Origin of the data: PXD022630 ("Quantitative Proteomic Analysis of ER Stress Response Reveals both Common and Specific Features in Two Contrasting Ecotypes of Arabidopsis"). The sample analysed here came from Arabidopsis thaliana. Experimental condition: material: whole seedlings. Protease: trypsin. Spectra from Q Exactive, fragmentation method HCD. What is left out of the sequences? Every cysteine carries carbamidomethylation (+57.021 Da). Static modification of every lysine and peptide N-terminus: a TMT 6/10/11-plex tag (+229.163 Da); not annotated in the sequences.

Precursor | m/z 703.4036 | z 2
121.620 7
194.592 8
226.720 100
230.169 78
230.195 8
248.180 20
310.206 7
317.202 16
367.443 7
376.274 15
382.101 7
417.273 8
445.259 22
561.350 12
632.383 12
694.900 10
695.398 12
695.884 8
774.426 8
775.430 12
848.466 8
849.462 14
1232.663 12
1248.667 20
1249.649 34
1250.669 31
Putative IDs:
1. SQISEANAK	0.99
PTMs: only the fixed ones; Monoisotopic mass: 1404.7978 Da; Explained intensity: 41%; Backbone bonds with an ion: 6 of 8; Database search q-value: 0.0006; Measured neutral mass: 1404.793 Da
Fragment assignments: intact tag at 230.169, b1 at 317.202, y1 at 376.274, a2 at 417.273, b2 at 445.259, y3 at 561.350, y4 at 632.383, precursor-NH3(2+) at 694.900, precursor-NH3(2+) iso1 at 695.398, b5 at 774.426, y6 at 848.466